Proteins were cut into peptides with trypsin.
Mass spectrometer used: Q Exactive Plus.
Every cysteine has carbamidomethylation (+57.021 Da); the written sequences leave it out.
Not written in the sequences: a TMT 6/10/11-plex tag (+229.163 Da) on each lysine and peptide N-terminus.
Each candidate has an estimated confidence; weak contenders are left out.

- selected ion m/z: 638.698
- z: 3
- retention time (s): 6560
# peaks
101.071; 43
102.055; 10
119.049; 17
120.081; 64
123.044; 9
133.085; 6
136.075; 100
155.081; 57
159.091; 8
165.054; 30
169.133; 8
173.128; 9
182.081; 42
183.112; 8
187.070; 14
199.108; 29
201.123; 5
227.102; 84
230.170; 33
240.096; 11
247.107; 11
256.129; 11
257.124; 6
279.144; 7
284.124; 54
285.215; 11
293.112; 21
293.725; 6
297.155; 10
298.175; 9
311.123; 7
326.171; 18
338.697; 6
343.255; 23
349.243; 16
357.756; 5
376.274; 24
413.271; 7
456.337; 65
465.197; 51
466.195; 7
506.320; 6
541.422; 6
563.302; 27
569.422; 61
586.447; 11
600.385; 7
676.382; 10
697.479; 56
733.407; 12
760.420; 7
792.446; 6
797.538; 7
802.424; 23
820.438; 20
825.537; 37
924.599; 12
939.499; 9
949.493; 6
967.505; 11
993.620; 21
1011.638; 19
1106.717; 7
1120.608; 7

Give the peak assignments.
182.081 (y1 +Y), 311.123 (y2 +E), 465.197 (y4 +PG), 343.255 (b1 +L), 456.337 (b2 +L), 569.422 (b3 +L), 697.479 (b4 +Q), 825.537 (b5 +Q), 924.599 (b6 +V), 1011.638 (b7 +S), 293.112 (y2-H2O), 993.620 (b7-H2O), 1106.717 (b8-H2O), 541.422 (a3), 797.538 (a5), 284.124 (internal PGE), 298.175 (internal SLP), 326.171 (internal PEV), 101.071 (imm Q), 102.055 (imm E), 136.075 (imm Y), 230.170 (intact tag)

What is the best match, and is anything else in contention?
1) LLLQQVSLPEVPGEY (high)

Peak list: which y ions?
y1, y2 and y4.

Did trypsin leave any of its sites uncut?
Zero missed sites.

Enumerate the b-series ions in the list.
b1, b2, b3, b4, b5, b6 and b7.

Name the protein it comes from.
Alpha-2-macroglobulin (A2M, Q7SIH1), residues 1335 to 1349.